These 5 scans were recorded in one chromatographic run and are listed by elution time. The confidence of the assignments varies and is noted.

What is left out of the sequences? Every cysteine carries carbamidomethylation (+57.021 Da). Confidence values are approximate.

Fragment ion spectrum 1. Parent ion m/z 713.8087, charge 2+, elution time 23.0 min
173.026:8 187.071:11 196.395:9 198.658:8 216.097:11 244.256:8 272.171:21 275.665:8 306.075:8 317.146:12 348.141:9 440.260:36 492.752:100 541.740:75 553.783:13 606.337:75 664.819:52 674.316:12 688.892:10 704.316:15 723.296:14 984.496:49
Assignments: 272.171: y2+ +PR, 440.260: y4+ +PA, 704.316: y6+ +PS[+79.9663], 541.740: y10++, 216.097: b3+ +SAG, 723.296: b8+, 606.337: y6-H3PO4+, 984.496: y10-H3PO4+, 492.752: y10-H3PO4++, 664.819: p-H3PO4++, 187.071: int(GE)
Best candidate: SAGEPGSHPS[+79.9663]PAPR (prob. 90%)
Backbone bonds with an ion: 5 of 13
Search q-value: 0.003
Neutral mass: 1425.603 Da
Residues the ladder does not order: S1-G3, P5-H8, P9-S10, P11-A12, P13-R14

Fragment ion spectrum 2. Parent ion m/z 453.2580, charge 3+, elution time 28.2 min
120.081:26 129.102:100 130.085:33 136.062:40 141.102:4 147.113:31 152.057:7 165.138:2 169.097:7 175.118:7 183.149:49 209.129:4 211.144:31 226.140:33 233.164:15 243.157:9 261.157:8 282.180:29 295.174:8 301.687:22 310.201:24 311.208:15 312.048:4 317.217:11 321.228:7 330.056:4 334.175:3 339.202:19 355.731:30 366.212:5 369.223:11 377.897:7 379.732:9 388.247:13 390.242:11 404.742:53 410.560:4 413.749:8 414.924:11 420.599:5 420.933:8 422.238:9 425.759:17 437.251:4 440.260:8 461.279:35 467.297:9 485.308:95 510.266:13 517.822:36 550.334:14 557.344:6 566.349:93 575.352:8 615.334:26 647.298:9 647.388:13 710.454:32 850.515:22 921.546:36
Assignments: 147.113: y1+ +K, 317.217: y3+ +GL, 485.308: y5+ +PA, 243.157: y5++, 710.454: y7+ +PK, 355.731: y7++, 510.266: y10++ +AAS[+79.9663], 615.334: y12++ +PL, 410.560: y12+++, 129.102: y1-H2O+, 130.085: y1-NH3+, 390.242: y8-H3PO4++, 850.515: y9-H3PO4+, 425.759: y9-H3PO4++, 921.546: y10-H3PO4+, 461.279: y10-H3PO4++, 517.822: y11-H3PO4++, 566.349: y12-H3PO4++, 209.129: b2-NH3+, 321.228: b3-H2O+, 550.334: b6-H3PO4+, 647.388: b7-H3PO4+, 388.247: b8-H3PO4++, 557.344: b12-H3PO4++, 420.599: p-H3PO4+++, 141.102: int(PA-CO), 169.097: int(PA), 183.149: int(PL-CO), 211.144: int(PL), 282.180: int(PLA), 339.202: int(PAGL)
Best candidate: KPLAAS[+79.9663]PKPAGLK (prob. 99%)
Backbone bonds with an ion: 6 of 12
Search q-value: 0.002
Neutral mass: 1356.752 Da
Residues the ladder does not order: P2-L3, A4-S6, P7-K8, P9-A10, G11-L12

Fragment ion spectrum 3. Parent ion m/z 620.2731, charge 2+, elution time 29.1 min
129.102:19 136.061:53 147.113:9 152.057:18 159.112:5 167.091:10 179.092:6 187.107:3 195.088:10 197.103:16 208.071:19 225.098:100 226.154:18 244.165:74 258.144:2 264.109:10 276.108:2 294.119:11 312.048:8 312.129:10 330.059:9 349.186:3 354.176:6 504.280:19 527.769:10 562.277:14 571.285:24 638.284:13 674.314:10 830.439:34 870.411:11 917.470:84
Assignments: 147.113: y1+ +K, 244.165: y2+ +P, 504.280: y4+ +PY, 225.098: b2+ +SH, 312.129: b3+ +S, 129.102: y1-H2O+, 226.154: y2-H2O+, 830.439: y8-H3PO4+, 917.470: y9-H3PO4+, 527.769: y10-H3PO4++, 294.119: b3-H2O+, 638.284: b7-H3PO4+, 197.103: a2+, 571.285: p-H3PO4++, 258.144: int(GSI)
Best candidate: SHSGSIS[+79.9663]PYPK (prob. 80%); SHSGS[+79.9663]ISPYPK (prob. 15%)
Neutral mass: 1238.532 Da

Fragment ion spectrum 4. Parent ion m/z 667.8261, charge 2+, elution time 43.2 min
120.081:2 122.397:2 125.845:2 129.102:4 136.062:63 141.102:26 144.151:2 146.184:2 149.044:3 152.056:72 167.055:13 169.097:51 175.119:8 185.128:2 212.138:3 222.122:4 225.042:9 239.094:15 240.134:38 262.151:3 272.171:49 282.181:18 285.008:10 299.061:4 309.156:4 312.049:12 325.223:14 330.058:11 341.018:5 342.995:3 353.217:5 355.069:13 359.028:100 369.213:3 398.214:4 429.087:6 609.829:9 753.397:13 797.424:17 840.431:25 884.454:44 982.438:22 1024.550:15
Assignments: 175.119: y1+ +R, 272.171: y2+ +P, 982.438: y9+, 169.097: b2+ +AP, 240.134: b3+ +A, 353.217: b4+ +L, 797.424: y8-H3PO4+, 884.454: y9-H3PO4+, 222.122: b3-H2O+, 141.102: a2+, 212.138: a3+, 325.223: a4+, 282.181: int(PAL), 369.213: int(PALS)
Best candidate: APALSGANLTS[+79.9663]PR (prob. 60%)
Neutral mass: 1333.638 Da

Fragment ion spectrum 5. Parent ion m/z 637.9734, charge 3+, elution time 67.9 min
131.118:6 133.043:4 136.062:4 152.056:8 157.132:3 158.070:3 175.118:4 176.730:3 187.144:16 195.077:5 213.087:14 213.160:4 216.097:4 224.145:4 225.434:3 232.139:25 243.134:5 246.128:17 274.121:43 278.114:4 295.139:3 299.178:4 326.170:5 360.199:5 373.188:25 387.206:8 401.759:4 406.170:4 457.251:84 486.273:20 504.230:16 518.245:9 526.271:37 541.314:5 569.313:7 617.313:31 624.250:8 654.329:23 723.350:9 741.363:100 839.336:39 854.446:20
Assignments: 175.118: y1+ +R, 232.139: y2+ +G, 360.199: y3+ +Q, 457.251: y4+ +P, 624.250: y5+ +S[+79.9663], 839.336: y7+ +SQ, 274.121: b2+ +IC, 387.206: b3+ +L, 486.273: b4+ +V, 617.313: b5+ +M, 526.271: y5-H3PO4+, 654.329: y6-H3PO4+, 741.363: y7-H3PO4+, 854.446: y8-H3PO4+, 246.128: a2+, 213.160: int(LV), 216.097: int(SQ), 243.134: int(LE), 373.188: int(CLV), 504.230: int(CLVM), 133.043: immonium C(cam)
Best candidate: ICLVMLETLSQS[+79.9663]PQGR (prob. 99%)
Backbone bonds with an ion: 10 of 15
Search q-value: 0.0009
Neutral mass: 1910.898 Da
Residues the ladder does not order: I1-C2, L6-L9, S10-Q11

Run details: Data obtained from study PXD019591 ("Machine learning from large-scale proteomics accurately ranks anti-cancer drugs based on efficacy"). Derived from Homo sapiens. The sample: material: cancer cell line. Digestion: trypsin. The measurements were made on Q Exactive Plus.